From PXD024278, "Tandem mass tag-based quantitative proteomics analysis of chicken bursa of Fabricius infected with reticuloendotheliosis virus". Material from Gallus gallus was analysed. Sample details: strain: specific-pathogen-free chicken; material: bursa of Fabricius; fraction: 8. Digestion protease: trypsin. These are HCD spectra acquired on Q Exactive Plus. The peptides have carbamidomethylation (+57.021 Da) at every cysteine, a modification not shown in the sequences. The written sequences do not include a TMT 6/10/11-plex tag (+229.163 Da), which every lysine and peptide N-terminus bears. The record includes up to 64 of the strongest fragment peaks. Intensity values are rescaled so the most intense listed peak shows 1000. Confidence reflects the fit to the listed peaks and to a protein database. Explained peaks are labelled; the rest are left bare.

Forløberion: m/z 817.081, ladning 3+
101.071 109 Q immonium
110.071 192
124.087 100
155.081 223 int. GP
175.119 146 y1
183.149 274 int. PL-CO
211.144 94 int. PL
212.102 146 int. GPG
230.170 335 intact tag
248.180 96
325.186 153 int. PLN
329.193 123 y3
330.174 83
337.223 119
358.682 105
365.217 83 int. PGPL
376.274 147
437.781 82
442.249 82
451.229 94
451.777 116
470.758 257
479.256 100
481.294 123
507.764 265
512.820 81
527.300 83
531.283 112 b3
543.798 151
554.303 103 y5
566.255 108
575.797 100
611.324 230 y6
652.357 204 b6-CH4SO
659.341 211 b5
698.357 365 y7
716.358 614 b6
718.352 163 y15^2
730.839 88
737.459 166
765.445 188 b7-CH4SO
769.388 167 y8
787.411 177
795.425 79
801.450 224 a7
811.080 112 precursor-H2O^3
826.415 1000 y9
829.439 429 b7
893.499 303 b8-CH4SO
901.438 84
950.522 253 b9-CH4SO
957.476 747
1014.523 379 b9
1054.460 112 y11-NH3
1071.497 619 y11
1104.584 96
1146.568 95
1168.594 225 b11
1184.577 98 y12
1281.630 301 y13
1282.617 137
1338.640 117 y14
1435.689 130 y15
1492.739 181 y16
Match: GPM[Oxidation]AGGIQGPGPLNMGASGPQGPR
Estimated probability: 0.99
Alternative assignments: -
Modifications: oxidation on M3; Chemical formula: C100[13C]4H170N31[15N]O32S2; Calculated monoisotopic mass: 2448.2205 Da; Explained intensity: 67%; Bond coverage: 17 of 23; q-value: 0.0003; Protein: Cleavage stimulation factor subunit 2 (CSTF2, A0A8V0YX48); Measured neutral mass: 2448.221 Da; Order not fixed by the main ion series: G1-M3, A4-G5, N14-M15, P20-Q21, G22-P23